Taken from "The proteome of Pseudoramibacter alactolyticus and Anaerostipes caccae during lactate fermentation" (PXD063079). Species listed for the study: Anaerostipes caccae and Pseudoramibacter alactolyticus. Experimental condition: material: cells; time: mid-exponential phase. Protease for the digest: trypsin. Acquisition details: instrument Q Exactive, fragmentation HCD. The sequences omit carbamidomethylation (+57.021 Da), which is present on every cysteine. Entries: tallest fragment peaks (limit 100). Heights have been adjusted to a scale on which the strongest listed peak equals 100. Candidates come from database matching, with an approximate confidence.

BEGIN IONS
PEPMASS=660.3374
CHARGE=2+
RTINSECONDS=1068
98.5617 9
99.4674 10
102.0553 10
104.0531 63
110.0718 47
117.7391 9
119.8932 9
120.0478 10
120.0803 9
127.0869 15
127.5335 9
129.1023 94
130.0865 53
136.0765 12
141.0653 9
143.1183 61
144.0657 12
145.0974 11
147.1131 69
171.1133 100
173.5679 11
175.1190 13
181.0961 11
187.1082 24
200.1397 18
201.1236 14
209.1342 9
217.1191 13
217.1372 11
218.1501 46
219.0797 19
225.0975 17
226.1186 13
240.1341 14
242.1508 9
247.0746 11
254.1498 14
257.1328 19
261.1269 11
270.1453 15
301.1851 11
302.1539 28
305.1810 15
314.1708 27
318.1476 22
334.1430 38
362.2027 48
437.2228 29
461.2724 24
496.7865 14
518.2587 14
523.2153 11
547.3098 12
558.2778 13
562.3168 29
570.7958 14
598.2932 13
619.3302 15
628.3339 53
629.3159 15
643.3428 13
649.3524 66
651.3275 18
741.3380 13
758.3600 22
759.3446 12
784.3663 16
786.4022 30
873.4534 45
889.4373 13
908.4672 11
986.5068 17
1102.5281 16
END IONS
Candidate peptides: {"VAM[Dioxidation]LSHSTVGSAK": 0.90}
Mods: dioxidation on M3 | Chemical formula: C54H94N16O20S | Calculated monoisotopic mass: 1318.6551 Da | Precursor mass error: +3.9 ppm | Share of listed intensity explained: 59% | Bond coverage: 11 of 12 | Protein: Phosphate acetyltransferase (pta, B0M9X1) | Taxon: Anaerostipes caccae
Labelled peaks:
- 104.05: imm(M)
- 110.07: imm(H)
- 129.10: y1-H2O
- 130.09: y1-NH3
- 143.12: a2
- 147.11: y1
- 171.11: b2
- 200.14: y2-H2O
- 201.12: y2-NH3
- 218.15: y2
- 225.10: int SH
- 305.18: y3
- 334.14: b3
- 362.20: y4
- 437.22: y9 2+
- 461.27: y5
- 562.32: y6
- 649.35: y7
- 651.33: p-H2O 2+
- 758.36: b7
- 786.40: y8
- 873.45: y9
- 986.51: y10
- 1102.53: b11